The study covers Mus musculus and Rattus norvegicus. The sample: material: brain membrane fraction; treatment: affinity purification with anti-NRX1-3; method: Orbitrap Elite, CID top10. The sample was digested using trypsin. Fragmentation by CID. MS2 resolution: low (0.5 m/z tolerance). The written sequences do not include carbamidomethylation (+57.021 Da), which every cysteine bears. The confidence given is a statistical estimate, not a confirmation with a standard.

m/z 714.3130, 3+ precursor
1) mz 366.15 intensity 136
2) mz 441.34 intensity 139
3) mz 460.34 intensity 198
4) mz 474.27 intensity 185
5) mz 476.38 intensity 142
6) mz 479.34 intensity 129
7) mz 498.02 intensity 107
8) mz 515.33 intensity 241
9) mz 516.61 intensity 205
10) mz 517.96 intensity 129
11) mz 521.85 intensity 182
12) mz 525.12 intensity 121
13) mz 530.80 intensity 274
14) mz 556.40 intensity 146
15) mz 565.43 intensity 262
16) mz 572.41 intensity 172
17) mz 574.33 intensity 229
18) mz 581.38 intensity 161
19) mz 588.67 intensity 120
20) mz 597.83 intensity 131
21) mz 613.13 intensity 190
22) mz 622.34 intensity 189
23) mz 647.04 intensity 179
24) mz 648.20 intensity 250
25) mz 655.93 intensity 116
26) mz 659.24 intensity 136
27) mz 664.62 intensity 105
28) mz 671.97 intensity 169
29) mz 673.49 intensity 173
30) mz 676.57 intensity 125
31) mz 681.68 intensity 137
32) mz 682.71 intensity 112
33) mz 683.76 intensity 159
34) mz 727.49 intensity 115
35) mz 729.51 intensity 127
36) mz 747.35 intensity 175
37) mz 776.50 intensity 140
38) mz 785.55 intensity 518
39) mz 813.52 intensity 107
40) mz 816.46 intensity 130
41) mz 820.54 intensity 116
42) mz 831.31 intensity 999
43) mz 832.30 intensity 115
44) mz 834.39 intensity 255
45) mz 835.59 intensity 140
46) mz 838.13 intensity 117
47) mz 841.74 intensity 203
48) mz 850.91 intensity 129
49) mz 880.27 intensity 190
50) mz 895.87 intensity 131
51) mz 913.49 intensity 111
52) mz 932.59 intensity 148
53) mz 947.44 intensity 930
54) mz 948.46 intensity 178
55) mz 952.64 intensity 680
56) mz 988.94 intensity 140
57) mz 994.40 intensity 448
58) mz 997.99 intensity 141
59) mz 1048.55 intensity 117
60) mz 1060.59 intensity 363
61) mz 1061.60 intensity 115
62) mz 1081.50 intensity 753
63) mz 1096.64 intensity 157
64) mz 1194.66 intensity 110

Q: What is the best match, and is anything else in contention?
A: TCEREASILSYDGSMYMK (firm, 99%)

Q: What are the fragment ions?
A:
- 441.34: y3
- 474.27: b8++
- 530.80: b9++
- 565.43: b10-H2O++
- 572.41: y4
- 574.33: b10++
- 597.83: y10++
- 655.93: b11++
- 659.24: y5 or b5-NH3
- 747.35: b6
- 776.50: b14-H2O++
- 785.55: b14++
- 831.31: y7
- 832.30: y7 M+1
- 834.39: b7
- 850.91: b15++
- 932.59: b16++
- 947.44: b8
- 948.46: b8 M+1
- 994.40: y8
- 997.99: b17++
- 1060.59: b9
- 1061.60: b9 M+1
- 1081.50: y9

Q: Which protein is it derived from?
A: Neurexin-3 (Nrxn3, Q6P9K9, Mus musculus), residues 678 to 695 (other genes whose proteins hold it: 3).

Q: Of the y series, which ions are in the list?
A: y3, y4, y7, y8, y9 and y10.

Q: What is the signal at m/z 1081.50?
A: That peak, m/z 1081.50, is y9: the last 9 residues (SYDGSMYMK), charge 1+.

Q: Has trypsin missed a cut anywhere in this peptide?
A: Total missed: 1 (after R4).